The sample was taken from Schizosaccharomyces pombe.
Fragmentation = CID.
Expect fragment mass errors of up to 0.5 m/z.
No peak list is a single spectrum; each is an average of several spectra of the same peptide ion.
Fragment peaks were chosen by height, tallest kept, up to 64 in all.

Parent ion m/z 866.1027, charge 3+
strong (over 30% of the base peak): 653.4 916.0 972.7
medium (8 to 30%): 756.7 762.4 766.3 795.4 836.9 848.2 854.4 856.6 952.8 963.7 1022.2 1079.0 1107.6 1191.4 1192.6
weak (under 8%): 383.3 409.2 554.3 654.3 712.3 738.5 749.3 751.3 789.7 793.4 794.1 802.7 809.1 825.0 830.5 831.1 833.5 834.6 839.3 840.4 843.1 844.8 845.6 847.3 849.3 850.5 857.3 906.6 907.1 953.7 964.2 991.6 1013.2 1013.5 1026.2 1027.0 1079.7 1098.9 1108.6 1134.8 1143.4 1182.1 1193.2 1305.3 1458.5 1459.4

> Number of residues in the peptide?
25 residues in total.

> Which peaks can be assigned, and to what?
409.2 y3 +HPR; 991.6 y9; 1191.4 y11 +LS; 793.4 y14^2 +YC(+57.02)A; 836.9 y15^2 +S; 916.0 y17^2 +TG; 972.7 y18^2 +L; 1022.2 y19^2 +V; 1079.0 y20^2 +N; 1107.6 y21^2 +G; 762.4 y22^3 +A; 795.4 y23^3 +V; 383.3 b4; 554.3 b6 +GN; 653.4 b7 +V; 766.3 b8 +L; 952.8 b19^2; 856.6 y16-H2O^2; 963.7 y18-H2O^2; 850.5 b9-NH3; 756.7 y22-H2O^3 or y22-NH3^3; 654.3 b7+i

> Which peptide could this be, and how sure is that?
Q(-17.03)TVAGNVLTGSYC(+57.02)ALSNQGALVHPR 99%

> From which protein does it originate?
Eukaryotic translation initiation factor 6 (tif6, O94476), residues 140 to 164.

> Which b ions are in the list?
b4, b6, b7, b8 and b19.